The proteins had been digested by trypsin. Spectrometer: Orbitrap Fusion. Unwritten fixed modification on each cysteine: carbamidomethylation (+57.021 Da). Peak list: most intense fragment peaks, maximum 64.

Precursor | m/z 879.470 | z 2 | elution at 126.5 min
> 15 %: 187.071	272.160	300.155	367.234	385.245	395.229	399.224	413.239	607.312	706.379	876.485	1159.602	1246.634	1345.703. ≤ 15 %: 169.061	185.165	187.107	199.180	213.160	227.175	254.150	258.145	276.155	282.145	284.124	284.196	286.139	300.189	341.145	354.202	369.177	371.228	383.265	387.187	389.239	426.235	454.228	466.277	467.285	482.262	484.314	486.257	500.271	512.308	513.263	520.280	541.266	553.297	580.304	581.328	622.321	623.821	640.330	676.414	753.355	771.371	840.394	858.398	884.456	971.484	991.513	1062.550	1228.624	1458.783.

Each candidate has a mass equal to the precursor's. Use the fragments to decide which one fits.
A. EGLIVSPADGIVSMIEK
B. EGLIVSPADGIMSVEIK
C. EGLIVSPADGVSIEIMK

A, EGLIVSPADGIVSMIEK.

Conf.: 99%
Peaks accounted for: 276.155 -> y2+; 389.239 -> y3+; 520.280 -> y4+; 607.312 -> y5+; 706.379 -> y6+; 876.485 -> y8+; 991.513 -> y9+; 1062.550 -> y10+; 1159.602 -> y11+; 580.304 -> y11++; 1246.634 -> y12+; 623.821 -> y12++; 1345.703 -> y13+; 1458.783 -> y14+; 187.071 -> b2+; 300.155 -> b3+; 413.239 -> b4+; 512.308 -> b5+; 258.145 -> y2-H2O+; 371.228 -> y3-H2O+; 1228.624 -> y12-H2O+; 169.061 -> b2-H2O+; 282.145 -> b3-H2O+; 395.229 -> b4-H2O+; 581.328 -> b6-H2O+; 272.160 -> a3+; 385.245 -> a4+; 484.314 -> a5+; 185.165 -> internal-IV-CO; 187.107 -> internal-VS; 199.180 -> internal-LI-CO; 213.160 -> internal-IV; 227.175 -> internal-LI; 284.124 -> internal-PAD; 284.196 -> internal-GLI; 286.139 -> internal-DGI; 341.145 -> internal-PADG; 383.265 -> internal-GLIV; 454.228 -> internal-PADGI; 553.297 -> internal-PADGIV